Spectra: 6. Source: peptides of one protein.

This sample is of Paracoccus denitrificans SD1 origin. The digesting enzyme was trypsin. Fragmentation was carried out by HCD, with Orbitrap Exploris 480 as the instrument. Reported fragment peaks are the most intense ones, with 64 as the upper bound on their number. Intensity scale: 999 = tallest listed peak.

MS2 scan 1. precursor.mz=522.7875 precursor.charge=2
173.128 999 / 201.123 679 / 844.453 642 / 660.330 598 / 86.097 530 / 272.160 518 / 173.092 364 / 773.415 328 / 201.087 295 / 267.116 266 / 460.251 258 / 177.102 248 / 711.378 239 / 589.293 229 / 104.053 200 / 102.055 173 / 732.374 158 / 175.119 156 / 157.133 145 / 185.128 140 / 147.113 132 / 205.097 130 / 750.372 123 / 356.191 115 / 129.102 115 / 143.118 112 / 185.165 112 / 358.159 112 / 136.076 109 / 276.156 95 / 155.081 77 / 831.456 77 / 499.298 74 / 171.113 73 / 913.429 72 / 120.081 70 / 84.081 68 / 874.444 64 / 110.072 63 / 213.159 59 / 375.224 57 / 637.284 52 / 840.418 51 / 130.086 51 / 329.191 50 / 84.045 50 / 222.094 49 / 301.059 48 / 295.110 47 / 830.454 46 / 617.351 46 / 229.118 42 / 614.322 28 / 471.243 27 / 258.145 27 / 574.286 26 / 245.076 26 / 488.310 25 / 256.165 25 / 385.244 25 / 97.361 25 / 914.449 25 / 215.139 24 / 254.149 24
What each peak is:
mz,ion
84.045,imm(E-H2O)
86.097,imm(L/I)
102.055,imm(E)
157.133,internal LA-CO
173.128,a2
175.119,y1
185.128,internal LA
201.123,b2
229.118,internal VE
254.149,b3-H2O
256.165,internal ALA
272.160,b3
385.244,b4
460.251,y4
589.293,y5
660.330,y6
773.415,y7
844.453,y8
ID: SLALAEGVER
How sure: 99%
Probably co-isolated: AELDEIVEK (2+, m/z 523.27): y1 147.113, b2 201.087, y2 276.156, y3 375.224, y4 488.310, y5 617.351, y6 732.374

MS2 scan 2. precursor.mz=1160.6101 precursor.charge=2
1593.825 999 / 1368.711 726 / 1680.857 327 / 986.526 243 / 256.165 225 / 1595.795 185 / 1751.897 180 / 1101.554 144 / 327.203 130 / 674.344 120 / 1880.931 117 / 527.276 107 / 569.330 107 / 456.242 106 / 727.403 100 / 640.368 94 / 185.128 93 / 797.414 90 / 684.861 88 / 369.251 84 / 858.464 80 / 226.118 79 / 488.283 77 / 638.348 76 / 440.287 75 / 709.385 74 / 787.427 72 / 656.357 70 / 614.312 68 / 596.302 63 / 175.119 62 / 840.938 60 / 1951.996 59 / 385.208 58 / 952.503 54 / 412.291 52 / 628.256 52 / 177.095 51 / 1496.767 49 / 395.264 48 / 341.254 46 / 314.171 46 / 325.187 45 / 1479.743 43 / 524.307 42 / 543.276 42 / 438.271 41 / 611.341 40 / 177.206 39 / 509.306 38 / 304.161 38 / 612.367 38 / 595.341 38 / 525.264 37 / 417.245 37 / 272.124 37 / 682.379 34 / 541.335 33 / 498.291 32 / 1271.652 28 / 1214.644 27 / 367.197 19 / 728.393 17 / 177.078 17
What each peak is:
mz,ion
175.119,y1
185.128,b2
226.118,internal PQ
256.165,b3
272.124,internal AEA
304.161,y2
314.171,internal LAE
327.203,internal AALA
341.254,a4
369.251,b4
385.208,internal ALAE
412.291,a5
417.245,y3
440.287,b5
488.283,y4
541.335,a6
569.330,b6
612.367,a7
640.368,b7
674.344,y6
684.861,y14²⁺
709.385,b8-H2O
727.403,b8
787.427,y7
797.414,y16²⁺
840.938,y17²⁺
858.464,y8
952.503,b10
986.526,y10
1101.554,y11
1214.644,y12
1271.652,y13
1368.711,y14
1479.743,y15-NH3
1496.767,y15
1593.825,y16
1680.857,y17
1751.897,y18
1880.931,y19
ID: LAALAEASPQPGIDGAALGEALER
How sure: 99%

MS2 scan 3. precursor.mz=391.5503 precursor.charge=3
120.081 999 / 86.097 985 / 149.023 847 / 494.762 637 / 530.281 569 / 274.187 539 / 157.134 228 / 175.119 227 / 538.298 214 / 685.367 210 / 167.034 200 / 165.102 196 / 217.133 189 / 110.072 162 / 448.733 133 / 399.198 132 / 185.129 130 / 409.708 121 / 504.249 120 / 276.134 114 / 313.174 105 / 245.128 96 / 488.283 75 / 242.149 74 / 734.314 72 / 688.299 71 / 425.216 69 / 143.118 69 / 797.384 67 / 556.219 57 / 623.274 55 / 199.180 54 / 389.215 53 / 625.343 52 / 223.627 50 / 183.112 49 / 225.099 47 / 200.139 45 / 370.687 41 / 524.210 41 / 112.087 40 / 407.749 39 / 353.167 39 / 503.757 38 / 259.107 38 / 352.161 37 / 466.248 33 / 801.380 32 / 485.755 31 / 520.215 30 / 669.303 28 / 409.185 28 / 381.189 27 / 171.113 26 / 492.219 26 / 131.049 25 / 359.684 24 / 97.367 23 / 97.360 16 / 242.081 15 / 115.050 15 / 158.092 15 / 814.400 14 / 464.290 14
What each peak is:
mz,ion
86.097,imm(L/I)
112.087,imm(R-NH3)
157.134,a2
158.092,y1-NH3
175.119,y1
185.129,b2
223.627,y3²⁺
242.149,b3
353.167,y6²⁺
409.708,y7²⁺
466.248,y8²⁺
485.755,y9-H2O²⁺
494.762,y9²⁺
530.281,y10²⁺
688.299,y6-NH3
801.380,y7-NH3
ID: LAGLLGSDRDR
How sure: 99%

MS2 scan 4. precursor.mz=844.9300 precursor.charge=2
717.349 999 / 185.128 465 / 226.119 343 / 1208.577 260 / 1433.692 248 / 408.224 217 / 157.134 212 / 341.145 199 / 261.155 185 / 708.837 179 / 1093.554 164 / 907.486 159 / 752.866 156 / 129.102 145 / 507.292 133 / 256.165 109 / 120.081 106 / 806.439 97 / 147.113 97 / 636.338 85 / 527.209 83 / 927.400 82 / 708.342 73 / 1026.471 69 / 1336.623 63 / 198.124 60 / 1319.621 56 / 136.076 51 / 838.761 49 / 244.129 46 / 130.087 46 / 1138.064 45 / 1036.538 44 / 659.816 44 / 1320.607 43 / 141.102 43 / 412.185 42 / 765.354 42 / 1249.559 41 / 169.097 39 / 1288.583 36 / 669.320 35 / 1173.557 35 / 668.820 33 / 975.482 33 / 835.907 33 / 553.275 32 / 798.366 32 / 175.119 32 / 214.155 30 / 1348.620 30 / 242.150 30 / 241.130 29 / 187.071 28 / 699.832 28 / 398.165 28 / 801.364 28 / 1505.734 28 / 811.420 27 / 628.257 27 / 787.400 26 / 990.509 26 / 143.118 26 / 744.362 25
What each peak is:
mz,ion
120.081,imm(F)
129.102,y1-H2O
130.087,y1-NH3
141.102,internal AP-CO
147.113,y1
157.134,a2
169.097,internal AP
185.128,b2
187.071,internal GE
198.124,internal PQ-CO
226.119,internal PQ
244.129,y2-NH3
256.165,b3
261.155,y2
341.145,internal PQD
398.165,internal PQDG
408.224,y3
412.185,internal APQD
507.292,y4
527.209,internal PQDGE
628.257,internal PQDGET
636.338,y5
659.816,y12-H2O²⁺
668.820,y12²⁺
669.320,y12²⁺ iso1
708.342,y13-H2O²⁺
708.837,y13-NH3²⁺
717.349,y13²⁺
752.866,y14²⁺
806.439,y7
907.486,y8
1036.538,y9
1093.554,y10
1208.577,y11
1319.621,y12-NH3
1433.692,y13
ID: ALAPQDGETGLEVFNK
How sure: 99%

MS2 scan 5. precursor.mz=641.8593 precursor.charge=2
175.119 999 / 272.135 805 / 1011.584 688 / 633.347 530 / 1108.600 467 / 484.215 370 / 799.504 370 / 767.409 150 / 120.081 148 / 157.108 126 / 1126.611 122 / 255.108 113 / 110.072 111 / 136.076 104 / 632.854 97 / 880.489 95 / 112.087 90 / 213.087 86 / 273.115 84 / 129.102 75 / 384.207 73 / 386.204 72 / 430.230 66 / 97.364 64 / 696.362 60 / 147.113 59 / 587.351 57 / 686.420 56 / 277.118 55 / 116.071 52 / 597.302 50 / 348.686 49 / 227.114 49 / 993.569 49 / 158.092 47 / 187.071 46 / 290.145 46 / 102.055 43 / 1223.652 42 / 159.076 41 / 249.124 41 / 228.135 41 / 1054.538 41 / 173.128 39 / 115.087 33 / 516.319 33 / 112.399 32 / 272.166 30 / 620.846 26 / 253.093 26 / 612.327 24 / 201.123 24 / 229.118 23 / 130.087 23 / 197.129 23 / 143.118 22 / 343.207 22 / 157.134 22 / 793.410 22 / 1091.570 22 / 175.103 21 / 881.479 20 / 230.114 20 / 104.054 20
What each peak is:
mz,ion
112.087,imm(R-NH3)
157.108,y1-H2O
158.092,y1-NH3
175.119,y1
201.123,internal DL-CO
213.087,internal DP
229.118,internal DL
255.108,b2-NH3
272.135,b2
290.145,y2
348.686,b6²⁺
384.207,b7²⁺
386.204,y3-NH3
484.215,b4
516.319,y4
587.351,y5
597.302,b5
632.854,precursor-H2O²⁺
633.347,precursor-NH3²⁺
686.420,y6
696.362,b6
767.409,b7
799.504,y7
880.489,b8
993.569,b9
1011.584,y9
1091.570,b10-NH3
1108.600,b10
1126.611,y10
ID: RDPDLVALLDR
How sure: 99%

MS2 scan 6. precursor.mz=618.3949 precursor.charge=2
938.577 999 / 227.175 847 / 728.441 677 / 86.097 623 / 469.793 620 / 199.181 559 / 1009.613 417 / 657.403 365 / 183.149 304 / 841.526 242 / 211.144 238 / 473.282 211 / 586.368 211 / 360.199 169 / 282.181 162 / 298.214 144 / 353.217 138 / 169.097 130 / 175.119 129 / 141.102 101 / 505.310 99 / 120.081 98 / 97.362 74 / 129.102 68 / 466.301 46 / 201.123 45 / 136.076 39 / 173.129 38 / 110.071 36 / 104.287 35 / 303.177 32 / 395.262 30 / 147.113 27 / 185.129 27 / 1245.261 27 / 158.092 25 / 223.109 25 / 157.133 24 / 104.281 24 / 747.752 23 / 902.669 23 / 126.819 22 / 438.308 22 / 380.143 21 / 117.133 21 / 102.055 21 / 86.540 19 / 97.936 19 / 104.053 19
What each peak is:
mz,ion
86.097,imm(L/I)
141.102,internal AP-CO
157.133,internal LA-CO
158.092,y1-NH3
169.097,internal AP
175.119,y1
183.149,internal PL-CO
185.129,internal LA
199.181,a2
211.144,internal PL
227.175,b2
282.181,internal LAP
298.214,b3
303.177,y2
353.217,internal APLA
360.199,y3
395.262,b4
466.301,internal PLAAL
469.793,y9²⁺
473.282,y4
505.310,y10²⁺
586.368,y5
657.403,y6
728.441,y7
841.526,y8
938.577,y9
1009.613,y10
ID: LLAPLAALLGQR
How sure: 99%

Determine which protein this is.
Biopolymer transporter ExbB (Pden_1405, A1B1W2).

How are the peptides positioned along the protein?
LLAPLAALLGQR (159-170), ALAPQDGETGLEVFNK (232-247), SLALAEGVER (355-364), LAGLLGSDRDR (365-375), RDPDLVALLDR (406-416), LAALAEASPQPGIDGAALGEALER (441-464).

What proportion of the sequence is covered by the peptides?
A total of 84 of 569 residues (15%).